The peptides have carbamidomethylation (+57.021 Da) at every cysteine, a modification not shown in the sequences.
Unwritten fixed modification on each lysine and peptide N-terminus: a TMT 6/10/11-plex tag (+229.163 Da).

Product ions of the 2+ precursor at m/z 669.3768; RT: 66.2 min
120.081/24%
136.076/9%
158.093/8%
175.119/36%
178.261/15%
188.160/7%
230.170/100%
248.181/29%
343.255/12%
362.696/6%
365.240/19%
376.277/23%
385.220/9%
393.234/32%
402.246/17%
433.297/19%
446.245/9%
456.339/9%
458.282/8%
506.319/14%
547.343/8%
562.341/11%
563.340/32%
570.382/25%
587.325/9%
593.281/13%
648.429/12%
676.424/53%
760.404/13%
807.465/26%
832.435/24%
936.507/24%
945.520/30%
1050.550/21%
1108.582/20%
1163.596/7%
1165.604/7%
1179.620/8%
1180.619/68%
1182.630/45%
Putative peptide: YLGLMENLR
Estimated probability: 99%
Mods: only the fixed ones; Formula: C57[13C]4H101N14[15N]O16S; Matched intensity: 54%; Bond coverage: 8 of 8; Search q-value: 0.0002; Source protein: Unconventional myosin-Ic (Myo1c, A0A8C2M4C8); Position in protein: 648-656
Peak assignments:
* 136.076 = imm Y
* 158.093 = y1-17
* 175.119 = y1
* 230.170 = cleaved tag
* 365.240 = a1
* 385.220 = y3-17
* 393.234 = b1
* 402.246 = y3
* 506.319 = b2
* 563.340 = b3
* 648.429 = a4
* 676.424 = b4
* 807.465 = b5
* 832.435 = y7
* 936.507 = b6
* 945.520 = y8
* 1050.550 = b7

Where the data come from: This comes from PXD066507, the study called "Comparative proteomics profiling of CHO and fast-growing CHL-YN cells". Material from Cricetulus griseus was analysed. The study compares the proteomes of antibody-producing Chinese hamster lung (CHL-YN) cells, antibody-producing CHO-K1 cells and Chinese hamster lung tissue. The aim is to find which features of the fast-growing CHL-YN host come from the tissue and which are unique to the cell line. Biological triplicates of each group were TMT10plex-labelled, pooled and fractionated into 24 fractions, so each run holds all groups. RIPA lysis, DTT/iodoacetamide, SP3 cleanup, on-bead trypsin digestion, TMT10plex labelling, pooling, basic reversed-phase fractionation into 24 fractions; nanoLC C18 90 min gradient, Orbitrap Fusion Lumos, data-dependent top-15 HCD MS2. Recorded for this sample: tmt channels: CHO-K1-IgG cells, CHL-YN-IgG cells, lung tissue (triplicates); fraction: 12. Proteins were subjected to digestion with trypsin. Mass spectrometer: Orbitrap Fusion Lumos. Fragmentation method: HCD.